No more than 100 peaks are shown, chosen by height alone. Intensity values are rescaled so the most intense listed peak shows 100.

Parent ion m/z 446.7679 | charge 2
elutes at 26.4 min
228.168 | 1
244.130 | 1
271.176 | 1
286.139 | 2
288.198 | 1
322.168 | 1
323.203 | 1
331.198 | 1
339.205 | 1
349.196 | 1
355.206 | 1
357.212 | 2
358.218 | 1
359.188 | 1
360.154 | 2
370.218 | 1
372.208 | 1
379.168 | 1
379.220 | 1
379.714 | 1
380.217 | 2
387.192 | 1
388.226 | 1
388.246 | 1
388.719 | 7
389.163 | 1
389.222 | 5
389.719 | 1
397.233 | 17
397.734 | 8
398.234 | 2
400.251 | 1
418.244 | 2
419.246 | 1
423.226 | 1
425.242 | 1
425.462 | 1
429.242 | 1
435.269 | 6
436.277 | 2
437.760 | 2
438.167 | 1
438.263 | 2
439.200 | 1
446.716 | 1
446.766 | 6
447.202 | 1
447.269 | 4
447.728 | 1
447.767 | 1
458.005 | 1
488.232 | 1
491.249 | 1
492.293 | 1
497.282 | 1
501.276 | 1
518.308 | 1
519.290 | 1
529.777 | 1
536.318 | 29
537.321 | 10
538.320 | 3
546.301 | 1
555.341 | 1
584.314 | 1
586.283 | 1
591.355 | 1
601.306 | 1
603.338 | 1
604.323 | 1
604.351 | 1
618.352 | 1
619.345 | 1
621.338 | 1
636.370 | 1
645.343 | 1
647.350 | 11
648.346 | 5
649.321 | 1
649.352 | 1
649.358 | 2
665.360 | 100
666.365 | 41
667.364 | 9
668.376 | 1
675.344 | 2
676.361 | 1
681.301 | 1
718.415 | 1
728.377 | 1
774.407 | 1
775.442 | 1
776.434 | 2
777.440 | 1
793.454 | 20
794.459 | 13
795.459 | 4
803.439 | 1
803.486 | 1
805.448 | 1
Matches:
- VKEYVVR: moderate
Measured neutral mass: 891.521 Da
Fragment annotation: b2 228.168, b3-H2O 339.205, b3 357.212, y6-H2O(2+) 388.226, y6-NH3(2+) 388.719, y6-NH3(2+) iso1 389.222, y6(2+) 397.233, y6(2+) iso1 397.734, y6(2+) iso2 398.234, precursor-H2O(2+) 437.760, precursor-H2O(2+) iso1 438.263, precursor(2+) 446.766, precursor(2+) iso1 447.269, precursor(2+) iso2 447.767, int(EYVV) 491.249, y4-H2O 518.308, y4-NH3 519.290, y4 536.318, y4 iso1 537.321, y4 iso2 538.320, b5 619.345, y5-H2O 647.350, y5 665.360, y5 iso1 666.365, y5 iso2 667.364, b6 718.415, y6-H2O 775.442, y6-NH3 776.434, y6-NH3 iso1 777.440, y6 793.454, y6 iso1 794.459, y6 iso2 795.459

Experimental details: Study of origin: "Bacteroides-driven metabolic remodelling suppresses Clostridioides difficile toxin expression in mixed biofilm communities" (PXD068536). Organism: Phocaeicola dorei CL02T00C15. Recorded for this sample: strain: CL02T00C15; medium: SAB+ broth. Proteolysis was carried out with trypsin. MS instrument: timsTOF Pro.